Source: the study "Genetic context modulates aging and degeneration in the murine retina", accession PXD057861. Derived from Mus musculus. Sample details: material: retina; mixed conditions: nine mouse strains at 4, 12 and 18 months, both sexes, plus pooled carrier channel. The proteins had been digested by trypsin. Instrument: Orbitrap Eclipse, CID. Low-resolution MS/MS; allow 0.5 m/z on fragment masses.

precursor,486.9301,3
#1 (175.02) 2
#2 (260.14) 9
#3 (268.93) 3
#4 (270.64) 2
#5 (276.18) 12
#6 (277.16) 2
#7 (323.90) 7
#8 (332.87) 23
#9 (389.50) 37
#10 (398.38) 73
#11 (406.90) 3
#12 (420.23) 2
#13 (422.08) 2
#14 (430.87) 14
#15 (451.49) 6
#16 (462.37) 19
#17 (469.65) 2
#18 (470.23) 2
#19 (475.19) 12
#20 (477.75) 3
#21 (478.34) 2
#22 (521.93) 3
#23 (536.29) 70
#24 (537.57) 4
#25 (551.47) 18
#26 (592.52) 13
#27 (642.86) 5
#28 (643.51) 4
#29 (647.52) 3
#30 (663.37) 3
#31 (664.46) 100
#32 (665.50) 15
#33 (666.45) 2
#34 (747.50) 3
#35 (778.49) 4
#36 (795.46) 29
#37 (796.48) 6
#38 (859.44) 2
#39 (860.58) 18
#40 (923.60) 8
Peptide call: [TMTpro]-DMIMQFITR
Estimated confidence: very strong
Competing matches: none found
Chemical formula: C58[13C]7H108N14[15N]2O17S2; Error: -0.7 ppm; Cleavages seen: 6 of 8; Protein match: Dynamin-3 (Dnm3, Q8BZ98); Species: Mus musculus; Measured neutral mass: 1457.768 Da; Residues whose order the peaks leave open: I3-M4, F6-I7
What each peak is: 175.02 (y1 +R), 276.18 (y2 +T), 536.29 (y4 +FI), 268.93 (y4++), 332.87 (y5++ +Q), 420.23 (b1 +[TMTpro]-D), 551.47 (b2 +M), 923.60 (b5 +IMQ), 462.37 (b5++), 592.52 (b7++ +FI), 642.86 (b8++ +T), 389.50 (y3 or b4-H2O++), 398.38 (y6++ or b4++), 664.46 (y5 or b3), 795.46 (y6 or b4)